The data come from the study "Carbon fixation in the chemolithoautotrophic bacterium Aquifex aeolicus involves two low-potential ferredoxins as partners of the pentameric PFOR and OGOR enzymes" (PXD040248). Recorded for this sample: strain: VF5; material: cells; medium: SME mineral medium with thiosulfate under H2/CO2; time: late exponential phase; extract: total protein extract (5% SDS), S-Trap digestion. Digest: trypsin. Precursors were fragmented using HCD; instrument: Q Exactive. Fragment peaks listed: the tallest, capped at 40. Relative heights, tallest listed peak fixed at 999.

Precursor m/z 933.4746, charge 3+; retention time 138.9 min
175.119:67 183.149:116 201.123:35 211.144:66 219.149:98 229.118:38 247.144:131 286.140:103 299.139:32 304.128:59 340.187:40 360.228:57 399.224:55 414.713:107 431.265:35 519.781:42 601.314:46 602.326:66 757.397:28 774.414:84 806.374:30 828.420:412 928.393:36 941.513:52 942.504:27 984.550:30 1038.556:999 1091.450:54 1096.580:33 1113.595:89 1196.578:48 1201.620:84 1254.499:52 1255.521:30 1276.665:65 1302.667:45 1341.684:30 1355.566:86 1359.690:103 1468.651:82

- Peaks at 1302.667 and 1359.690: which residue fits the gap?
  The two peaks differ by 57.023; this matches glycine (G), residue mass 57.021.

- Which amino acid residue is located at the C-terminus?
  R = arginine.

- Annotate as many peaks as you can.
  * 175.119 = y1
* 183.149 = internal-PI-CO
* 201.123 = internal-LD-CO
* 211.144 = internal-PI
* 219.149 = a2
* 229.118 = internal-LD
* 247.144 = b2
* 340.187 = internal-PIE
* 360.228 = b3
* 414.713 = y7++
* 431.265 = b4
* 519.781 = y9++
* 601.314 = y10++
* 602.326 = y5
* 774.414 = b7
* 828.420 = y7
* 941.513 = y8
* 984.550 = b9
* 1038.556 = y9
* 1113.595 = b10
* 1201.620 = y10
* 1276.665 = b11
* 1302.667 = y11
* 1341.684 = y12-H2O
* 1359.690 = y12

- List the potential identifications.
  1. FVIATQNPIEYYGTYPLPEAQLDR (0.99)

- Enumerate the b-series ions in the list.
  b2, b3, b4, b7, b9, b10 and b11.

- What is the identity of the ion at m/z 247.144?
  Assignment for m/z 247.144: b2, i.e. the first 2 residues (FV), charge 1+.